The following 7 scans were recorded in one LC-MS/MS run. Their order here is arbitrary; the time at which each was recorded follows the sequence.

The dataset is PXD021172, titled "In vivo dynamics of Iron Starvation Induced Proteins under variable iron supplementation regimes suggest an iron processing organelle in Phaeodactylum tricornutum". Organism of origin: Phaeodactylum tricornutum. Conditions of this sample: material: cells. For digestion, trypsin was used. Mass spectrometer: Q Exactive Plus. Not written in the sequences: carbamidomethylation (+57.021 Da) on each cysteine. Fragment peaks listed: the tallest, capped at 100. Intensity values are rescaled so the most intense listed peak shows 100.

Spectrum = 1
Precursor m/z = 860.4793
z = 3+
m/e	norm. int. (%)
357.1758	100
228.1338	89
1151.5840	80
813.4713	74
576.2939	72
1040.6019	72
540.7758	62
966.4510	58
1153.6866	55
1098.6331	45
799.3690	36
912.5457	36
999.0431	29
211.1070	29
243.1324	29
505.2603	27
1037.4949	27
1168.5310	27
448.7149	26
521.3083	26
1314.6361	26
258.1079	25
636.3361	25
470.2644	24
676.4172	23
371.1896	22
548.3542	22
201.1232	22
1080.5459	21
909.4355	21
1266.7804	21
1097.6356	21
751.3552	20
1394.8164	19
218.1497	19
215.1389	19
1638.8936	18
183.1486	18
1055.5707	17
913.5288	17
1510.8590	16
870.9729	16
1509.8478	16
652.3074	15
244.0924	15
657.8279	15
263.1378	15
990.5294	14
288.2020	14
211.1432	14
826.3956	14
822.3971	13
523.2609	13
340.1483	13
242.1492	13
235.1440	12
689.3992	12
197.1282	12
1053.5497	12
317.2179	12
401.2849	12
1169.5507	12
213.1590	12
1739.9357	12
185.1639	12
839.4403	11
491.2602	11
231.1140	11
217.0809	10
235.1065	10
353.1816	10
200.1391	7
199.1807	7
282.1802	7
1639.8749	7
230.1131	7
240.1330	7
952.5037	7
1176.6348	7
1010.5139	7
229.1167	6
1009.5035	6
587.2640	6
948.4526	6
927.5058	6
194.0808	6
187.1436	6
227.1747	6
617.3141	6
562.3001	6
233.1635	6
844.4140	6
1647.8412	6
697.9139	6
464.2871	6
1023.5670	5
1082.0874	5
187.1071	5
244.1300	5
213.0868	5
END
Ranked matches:
1. VQELIGSLTEDQLLQVHQFIIR	99%
Fragment matches: 288.20 (y2+); 401.28 (y3+); 548.35 (y4+); 676.42 (y5+); 813.47 (y6+); 912.55 (y7+); 1040.60 (y8+); 1153.69 (y9+); 1266.78 (y10+); 1394.82 (y11+); 697.91 (y11++); 1509.85 (y12+); 1638.89 (y13+); 1739.94 (y14+); 999.04 (y17++); 1055.57 (y18++); 1176.63 (y20++); 228.13 (b2+); 357.18 (b3+); 470.26 (b4+); 952.50 (b17++); 1023.57 (y8-NH3+); 689.40 (y11-NH3++); 990.53 (y17-NH3++); 211.11 (b2-NH3+); 340.15 (b3-NH3+); 1053.55 (b10-NH3+); 200.14 (a2+); 353.18 (int QEL-H2O); 371.19 (int QEL); 1510.86 (y12+ isotope)
RT (min): 73.3

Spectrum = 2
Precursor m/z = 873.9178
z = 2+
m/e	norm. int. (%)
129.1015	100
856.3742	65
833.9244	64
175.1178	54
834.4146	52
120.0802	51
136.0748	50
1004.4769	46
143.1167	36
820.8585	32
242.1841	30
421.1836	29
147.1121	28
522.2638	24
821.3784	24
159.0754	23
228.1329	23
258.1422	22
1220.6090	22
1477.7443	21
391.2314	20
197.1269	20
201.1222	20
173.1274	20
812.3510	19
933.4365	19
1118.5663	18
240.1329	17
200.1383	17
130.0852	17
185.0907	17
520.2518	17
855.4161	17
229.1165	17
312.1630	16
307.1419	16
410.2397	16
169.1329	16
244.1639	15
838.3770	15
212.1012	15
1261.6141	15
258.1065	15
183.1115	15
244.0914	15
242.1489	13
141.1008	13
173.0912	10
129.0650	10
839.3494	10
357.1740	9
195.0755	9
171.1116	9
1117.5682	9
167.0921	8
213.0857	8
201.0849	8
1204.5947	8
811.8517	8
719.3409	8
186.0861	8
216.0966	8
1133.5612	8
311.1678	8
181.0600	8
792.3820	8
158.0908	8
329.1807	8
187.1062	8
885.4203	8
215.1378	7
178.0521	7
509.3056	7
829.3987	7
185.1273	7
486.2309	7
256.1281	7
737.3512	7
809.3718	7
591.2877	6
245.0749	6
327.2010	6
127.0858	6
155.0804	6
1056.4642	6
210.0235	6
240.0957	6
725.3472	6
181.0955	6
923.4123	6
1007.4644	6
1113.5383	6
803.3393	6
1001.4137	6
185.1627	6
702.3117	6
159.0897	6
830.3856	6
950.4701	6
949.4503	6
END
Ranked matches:
1. GAVEEGSIAVDQAVNCK	99%
Fragment matches: 147.11 (y1+); 307.14 (y2+); 421.18 (y3+); 520.25 (y4+); 591.29 (y5+); 719.34 (y6+); 933.44 (y8+); 1004.48 (y9+); 1117.57 (y10+); 1204.59 (y11+); 1261.61 (y12+); 129.07 (b2+); 228.13 (b3+); 357.17 (b4+); 129.10 (y1-H2O+); 130.09 (y1-NH3+); 725.35 (b8-H2O+); 200.14 (a3+); 329.18 (a4+)
RT (min): 39.3

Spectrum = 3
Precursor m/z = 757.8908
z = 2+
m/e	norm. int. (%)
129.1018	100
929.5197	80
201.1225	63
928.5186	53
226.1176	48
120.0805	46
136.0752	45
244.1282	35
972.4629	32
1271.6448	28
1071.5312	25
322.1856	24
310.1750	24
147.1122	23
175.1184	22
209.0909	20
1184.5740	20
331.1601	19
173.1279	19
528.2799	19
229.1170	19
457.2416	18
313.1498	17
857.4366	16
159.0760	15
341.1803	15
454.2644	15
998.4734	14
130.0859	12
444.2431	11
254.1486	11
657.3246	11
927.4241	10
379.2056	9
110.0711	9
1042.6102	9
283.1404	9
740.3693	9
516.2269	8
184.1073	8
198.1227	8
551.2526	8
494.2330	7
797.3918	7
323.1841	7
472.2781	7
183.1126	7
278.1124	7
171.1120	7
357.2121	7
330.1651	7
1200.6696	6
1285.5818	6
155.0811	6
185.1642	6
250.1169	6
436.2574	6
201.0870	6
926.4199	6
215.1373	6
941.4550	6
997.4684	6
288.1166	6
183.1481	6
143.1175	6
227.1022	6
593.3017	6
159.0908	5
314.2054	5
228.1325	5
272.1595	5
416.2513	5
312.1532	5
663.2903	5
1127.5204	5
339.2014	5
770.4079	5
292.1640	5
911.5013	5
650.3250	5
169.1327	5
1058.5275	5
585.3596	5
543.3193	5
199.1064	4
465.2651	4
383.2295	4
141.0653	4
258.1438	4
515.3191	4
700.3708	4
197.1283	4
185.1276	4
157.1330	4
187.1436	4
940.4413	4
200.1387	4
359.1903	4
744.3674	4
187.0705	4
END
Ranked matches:
1. DKSLVDSLEAFYK	99%
Fragment matches: 147.11 (y1+); 310.18 (y2+); 457.24 (y3+); 528.28 (y4+); 657.32 (y5+); 770.41 (y6+); 857.44 (y7+); 972.46 (y8+); 1071.53 (y9+); 1271.64 (y11+); 700.37 (y12++); 244.13 (b2+); 331.16 (b3+); 444.24 (b4+); 1058.53 (b10+); 129.10 (y1-H2O+); 130.09 (y1-NH3+); 292.16 (y2-H2O+); 226.12 (b2-H2O+); 227.10 (b2-NH3+); 313.15 (b3-H2O+); 416.25 (a4+); 312.15 (int SLE-H2O); 330.17 (int SLE); 120.08 (imm F); 136.08 (imm Y)
Likely interfering peptide: SLLSAIPGATINLSR (2+, m/z 756.94): 175.12 (y1+); 201.12 (b2+); 314.21 (b3+); 472.28 (b5+); 585.36 (b6+); 928.52 (y9+)
RT (min): 64.6

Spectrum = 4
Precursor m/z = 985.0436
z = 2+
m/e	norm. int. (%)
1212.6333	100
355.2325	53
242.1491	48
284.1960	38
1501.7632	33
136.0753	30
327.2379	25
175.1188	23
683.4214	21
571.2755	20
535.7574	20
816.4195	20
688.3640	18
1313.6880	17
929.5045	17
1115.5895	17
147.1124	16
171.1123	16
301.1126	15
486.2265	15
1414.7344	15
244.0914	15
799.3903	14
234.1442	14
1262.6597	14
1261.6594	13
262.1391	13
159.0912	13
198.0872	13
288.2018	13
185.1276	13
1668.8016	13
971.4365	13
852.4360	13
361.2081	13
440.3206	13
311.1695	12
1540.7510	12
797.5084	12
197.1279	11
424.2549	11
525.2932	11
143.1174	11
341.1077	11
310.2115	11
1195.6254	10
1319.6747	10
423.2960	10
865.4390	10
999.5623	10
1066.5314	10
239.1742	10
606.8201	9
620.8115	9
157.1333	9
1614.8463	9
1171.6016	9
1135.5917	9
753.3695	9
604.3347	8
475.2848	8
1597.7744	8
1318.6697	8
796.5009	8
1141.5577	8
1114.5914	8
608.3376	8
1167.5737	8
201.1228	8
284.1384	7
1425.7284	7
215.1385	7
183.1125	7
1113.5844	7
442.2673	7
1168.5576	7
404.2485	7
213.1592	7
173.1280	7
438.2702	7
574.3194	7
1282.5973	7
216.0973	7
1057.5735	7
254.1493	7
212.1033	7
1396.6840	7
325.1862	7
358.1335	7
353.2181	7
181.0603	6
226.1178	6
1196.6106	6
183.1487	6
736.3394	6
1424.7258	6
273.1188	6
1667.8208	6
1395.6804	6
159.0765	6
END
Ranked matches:
1. IGLALSTTPWIQNNVVDK	99%
Fragment matches: 147.11 (y1+); 262.14 (y2+); 361.21 (y3+); 574.32 (y5+); 688.36 (y6+); 816.42 (y7+); 929.50 (y8+); 1115.59 (y9+); 1212.63 (y10+); 606.82 (y10++); 1313.69 (y11+); 1414.73 (y12+); 1501.76 (y13+); 1614.85 (y14+); 171.11 (b2+); 284.20 (b3+); 355.23 (b4+); 442.27 (y4-H2O+); 799.39 (y7-NH3+); 143.12 (a2+); 327.24 (a4+); 242.15 (int GLA); 753.37 (int PWIQNN); 159.09 (imm W)
RT (min): 66.7

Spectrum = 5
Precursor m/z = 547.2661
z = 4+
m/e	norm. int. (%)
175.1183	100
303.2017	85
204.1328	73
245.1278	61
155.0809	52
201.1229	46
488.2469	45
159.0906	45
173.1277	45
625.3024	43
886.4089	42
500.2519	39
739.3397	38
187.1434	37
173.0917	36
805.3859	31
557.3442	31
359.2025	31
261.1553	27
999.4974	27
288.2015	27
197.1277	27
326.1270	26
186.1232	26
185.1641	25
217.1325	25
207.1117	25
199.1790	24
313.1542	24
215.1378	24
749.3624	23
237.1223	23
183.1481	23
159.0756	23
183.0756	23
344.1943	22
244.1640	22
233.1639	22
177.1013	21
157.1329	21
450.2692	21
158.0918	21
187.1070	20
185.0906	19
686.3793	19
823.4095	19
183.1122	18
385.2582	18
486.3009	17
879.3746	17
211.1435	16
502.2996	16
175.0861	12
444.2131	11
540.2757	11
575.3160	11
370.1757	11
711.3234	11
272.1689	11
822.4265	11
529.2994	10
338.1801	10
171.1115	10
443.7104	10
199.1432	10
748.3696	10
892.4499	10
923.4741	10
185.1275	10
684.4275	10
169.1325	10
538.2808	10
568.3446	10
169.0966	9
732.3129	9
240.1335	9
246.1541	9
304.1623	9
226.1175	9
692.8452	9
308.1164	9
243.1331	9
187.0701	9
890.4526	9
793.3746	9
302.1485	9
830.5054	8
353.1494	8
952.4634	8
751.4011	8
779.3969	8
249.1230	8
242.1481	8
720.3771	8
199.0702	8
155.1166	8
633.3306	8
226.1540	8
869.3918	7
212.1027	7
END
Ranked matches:
1. EAYGMHLTNGILFNHESPR	99%
Fragment matches: 175.12 (y1+); 272.17 (y2+); 359.20 (y3+); 488.25 (y4+); 625.30 (y5+); 313.15 (y5++); 739.34 (y6+); 370.18 (y6++); 886.41 (y7+); 443.71 (y7++); 999.50 (y8+); 500.25 (y8++); 692.85 (y12++); 158.09 (y1-NH3+); 869.39 (y7-NH3+); 183.08 (b2-H2O+); 173.09 (a2+); 326.13 (int GMH); 444.21 (y7++ isotope)
RT (min): 44.6

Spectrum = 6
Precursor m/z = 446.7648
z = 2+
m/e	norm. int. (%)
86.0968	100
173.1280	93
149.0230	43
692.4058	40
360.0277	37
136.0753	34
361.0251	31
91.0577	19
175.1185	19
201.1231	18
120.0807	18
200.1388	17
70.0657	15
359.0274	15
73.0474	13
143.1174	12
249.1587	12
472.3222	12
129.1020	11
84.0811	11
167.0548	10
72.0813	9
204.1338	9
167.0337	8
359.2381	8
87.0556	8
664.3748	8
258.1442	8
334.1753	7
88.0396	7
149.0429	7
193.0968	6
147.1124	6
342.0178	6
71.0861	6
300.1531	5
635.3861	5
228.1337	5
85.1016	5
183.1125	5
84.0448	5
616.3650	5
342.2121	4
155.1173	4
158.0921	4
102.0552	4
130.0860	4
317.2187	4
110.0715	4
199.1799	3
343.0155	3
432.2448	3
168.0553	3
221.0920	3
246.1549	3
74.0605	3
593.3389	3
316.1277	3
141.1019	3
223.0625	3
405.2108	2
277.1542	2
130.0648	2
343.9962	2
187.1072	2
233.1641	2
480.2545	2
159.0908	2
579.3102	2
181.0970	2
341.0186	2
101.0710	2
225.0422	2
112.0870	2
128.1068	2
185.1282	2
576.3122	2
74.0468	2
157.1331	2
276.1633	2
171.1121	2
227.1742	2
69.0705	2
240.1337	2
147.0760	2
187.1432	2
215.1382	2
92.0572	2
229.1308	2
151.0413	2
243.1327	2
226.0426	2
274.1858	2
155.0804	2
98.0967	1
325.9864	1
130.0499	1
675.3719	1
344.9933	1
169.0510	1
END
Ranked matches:
1. SLGYILAR	99%
Fragment matches: 175.12 (y1+); 246.15 (y2+); 359.24 (y3+); 472.32 (y4+); 635.39 (y5+); 692.41 (y6+); 201.12 (b2+); 258.14 (b3+); 158.09 (y1-NH3+); 229.13 (y2-NH3+); 342.21 (y3-NH3+); 183.11 (b2-H2O+); 240.13 (b3-H2O+); 173.13 (a2+); 143.12 (int LG-CO); 157.13 (int LA-CO); 171.11 (int LG); 185.13 (int LA); 193.10 (int GY-CO); 199.18 (int IL-CO); 221.09 (int GY); 227.17 (int IL); 249.16 (int YI-CO); 277.15 (int YI); 334.18 (int LGY); 86.10 (imm L/I); 112.09 (imm R-NH3); 136.08 (imm Y)
RT (min): 41.8

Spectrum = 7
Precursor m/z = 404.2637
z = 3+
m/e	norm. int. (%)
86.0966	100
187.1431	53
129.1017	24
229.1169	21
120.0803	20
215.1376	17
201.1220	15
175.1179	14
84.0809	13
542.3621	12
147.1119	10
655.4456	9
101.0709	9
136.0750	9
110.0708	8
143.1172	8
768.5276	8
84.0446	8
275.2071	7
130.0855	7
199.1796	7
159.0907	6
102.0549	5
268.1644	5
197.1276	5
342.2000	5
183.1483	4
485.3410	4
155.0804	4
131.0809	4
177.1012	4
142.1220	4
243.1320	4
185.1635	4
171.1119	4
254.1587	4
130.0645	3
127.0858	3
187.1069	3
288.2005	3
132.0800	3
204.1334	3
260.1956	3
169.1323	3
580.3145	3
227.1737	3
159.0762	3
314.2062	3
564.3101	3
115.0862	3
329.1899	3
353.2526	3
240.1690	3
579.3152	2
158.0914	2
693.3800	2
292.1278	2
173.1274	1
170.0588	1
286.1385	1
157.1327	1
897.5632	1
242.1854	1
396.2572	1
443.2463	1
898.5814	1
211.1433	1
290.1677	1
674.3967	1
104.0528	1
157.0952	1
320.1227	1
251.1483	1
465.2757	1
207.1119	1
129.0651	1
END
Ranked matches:
1. TIVEILGPIKK	99%
Fragment matches: 147.11 (y1+); 275.21 (y2+); 485.34 (y4+); 542.36 (y5+); 655.45 (y6+); 768.53 (y7+); 897.56 (y8+); 215.14 (b2+); 314.21 (b3+); 443.25 (b4+); 129.10 (y1-H2O+); 130.09 (y1-NH3+); 197.13 (b2-H2O+); 187.14 (a2+); 127.09 (int GP-CO); 143.12 (int LG-CO); 155.08 (int GP); 171.11 (int LG); 183.15 (int PI-CO); 199.18 (int IL-CO); 201.12 (int VE-CO); 211.14 (int PI); 227.17 (int IL); 229.12 (int VE); 242.19 (int IK); 243.13 (int EI); 268.16 (int LGP); 342.20 (int IVE); 396.26 (int GPIK); 84.04 (imm E-H2O); 84.08 (imm K-NH3); 86.10 (imm L/I); 102.05 (imm E)
RT (min): 42.4